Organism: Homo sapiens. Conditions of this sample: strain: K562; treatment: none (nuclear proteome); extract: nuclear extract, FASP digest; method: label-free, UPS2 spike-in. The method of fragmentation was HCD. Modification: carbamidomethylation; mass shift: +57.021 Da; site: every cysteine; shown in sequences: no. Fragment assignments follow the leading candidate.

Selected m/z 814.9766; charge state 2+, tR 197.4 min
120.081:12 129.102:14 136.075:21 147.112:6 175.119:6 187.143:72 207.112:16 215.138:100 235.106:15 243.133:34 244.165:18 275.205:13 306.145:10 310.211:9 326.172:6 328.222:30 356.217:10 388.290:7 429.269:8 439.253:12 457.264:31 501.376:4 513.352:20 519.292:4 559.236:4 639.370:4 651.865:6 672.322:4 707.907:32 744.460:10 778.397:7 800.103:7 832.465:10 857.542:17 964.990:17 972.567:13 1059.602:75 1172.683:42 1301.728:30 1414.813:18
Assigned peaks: 147.112: y1 +K, 275.205: y2 +K, 388.290: y3 +L, 501.376: y4 +L, 744.460: y6 +NE, 857.542: y7 +L, 972.567: y8 +D, 1059.602: y9 +S, 1172.683: y10 +I, 1301.728: y11 +E, 1414.813: y12 +L, 707.907: y12²⁺, 215.138: b2 +TL, 328.222: b3 +L, 457.264: b4 +E, 129.102: y1-H2O, 310.211: b3-H2O, 439.253: b4-H2O, 639.370: b6-H2O, 187.143: a2, 429.269: a4, 243.133: internal-LE, 356.217: internal-LLE
Top candidate: TLLEISDLNELLKK
ID confidence: 99%
Other possibilities: n/a
Formula: C73H129N17O24
Calculated monoisotopic mass: 1627.9396 Da
Matched intensity: 76%
From protein: Large ribosomal subunit protein bL12m (MRPL12, P52815)
Protein's organism: Homo sapiens
Neutral mass: 1627.939 Da